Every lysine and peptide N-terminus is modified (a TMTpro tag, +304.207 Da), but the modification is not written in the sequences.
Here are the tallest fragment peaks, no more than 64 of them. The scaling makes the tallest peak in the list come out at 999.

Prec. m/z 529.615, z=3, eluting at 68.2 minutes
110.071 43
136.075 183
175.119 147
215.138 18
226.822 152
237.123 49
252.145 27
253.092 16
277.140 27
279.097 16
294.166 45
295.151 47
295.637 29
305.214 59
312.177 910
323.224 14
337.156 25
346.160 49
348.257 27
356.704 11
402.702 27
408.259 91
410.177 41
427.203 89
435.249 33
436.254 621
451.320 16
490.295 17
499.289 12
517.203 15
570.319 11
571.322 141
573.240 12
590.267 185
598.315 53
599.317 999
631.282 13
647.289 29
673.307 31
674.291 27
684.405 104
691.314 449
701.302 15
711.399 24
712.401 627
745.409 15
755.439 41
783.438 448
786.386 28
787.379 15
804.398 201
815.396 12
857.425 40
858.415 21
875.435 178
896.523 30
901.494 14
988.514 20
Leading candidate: MYLALTYDHR
Reliability: firm, 99%
Formula: C66[13C]7H112N16[15N]2O19S
Theoretical neutral mass: 1585.8247 Da
Intensity explained: 91%
Cleavages seen: 9 of 9
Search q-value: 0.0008
Species: Bdellovibrio bacteriovorus
Termini: one end was not made by the enzyme
Residues whose order the peaks leave open: none
Annotated peaks: 110.071 is immonium H; 136.075 is immonium Y; 175.119 is y1; 215.138 is internal LT; 253.092 is internal DH; 279.097 is internal YD; 294.166 is y2-H2O; 295.151 is y2-NH3; 295.637 is y4++; 305.214 is intact tag; 312.177 is y2; 337.156 is y5-H2O++; 346.160 is y5++; 402.702 is y6++; 408.259 is a1; 410.177 is y3-NH3; 427.203 is y3; 436.254 is b1; 517.203 is internal TYDH; 571.322 is a2; 573.240 is y4-NH3; 590.267 is y4; 599.317 is b2; 673.307 is y5-H2O; 674.291 is y5-NH3; 684.405 is a3; 691.314 is y5; 712.401 is b3; 755.439 is a4; 783.438 is b4; 786.386 is y6-H2O; 804.398 is y6; 857.425 is y7-H2O; 858.415 is y7-NH3; 875.435 is y7; 896.523 is b5; 988.514 is y8

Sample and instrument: Proteins were digested with trypsin. The mass spectrometer was Orbitrap Fusion Lumos.